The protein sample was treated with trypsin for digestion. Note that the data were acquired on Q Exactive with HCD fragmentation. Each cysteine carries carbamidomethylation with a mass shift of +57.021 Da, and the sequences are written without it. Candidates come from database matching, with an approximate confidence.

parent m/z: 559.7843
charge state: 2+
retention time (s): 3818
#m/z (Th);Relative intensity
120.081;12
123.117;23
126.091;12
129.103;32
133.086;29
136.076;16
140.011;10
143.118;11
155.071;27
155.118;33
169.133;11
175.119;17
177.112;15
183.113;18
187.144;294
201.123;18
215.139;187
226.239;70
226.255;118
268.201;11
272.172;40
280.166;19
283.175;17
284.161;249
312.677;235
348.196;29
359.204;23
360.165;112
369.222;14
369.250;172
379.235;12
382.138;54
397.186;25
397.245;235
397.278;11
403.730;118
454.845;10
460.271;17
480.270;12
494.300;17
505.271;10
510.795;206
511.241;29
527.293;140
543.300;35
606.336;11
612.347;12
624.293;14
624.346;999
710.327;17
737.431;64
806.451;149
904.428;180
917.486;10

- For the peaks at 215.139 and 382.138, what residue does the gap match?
  The match is serine (S) with phosphorylation: gap 166.999, residue mass 166.998.

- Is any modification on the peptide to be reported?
  Yes, the peptide has phosphorylation on S3.

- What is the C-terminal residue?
  R (arginine).

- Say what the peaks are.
  y1: 175.119
a2: 187.144
b2: 215.139
y2: 272.172
b3-H3PO4: 284.161
y6(2+): 312.677
y3: 359.204
y7(2+): 369.222
internal-LPPA: 379.235
b3: 382.138
b4-H3PO4: 397.245
y8-H3PO4(2+): 403.730
y9-H3PO4(2+): 460.271
b5-H3PO4: 494.300
p-H3PO4(2+): 510.795
y5: 527.293
y6-H2O: 606.336
y6: 624.346
y7: 737.431
y8-H3PO4: 806.451
y8: 904.428

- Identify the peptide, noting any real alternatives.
  TLS[+79.9663]LPPASPR, confident, 99%

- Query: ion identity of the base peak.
  That's y6 at m/z 624.346, in other words the last 6 residues (PPASPR), charge 1+.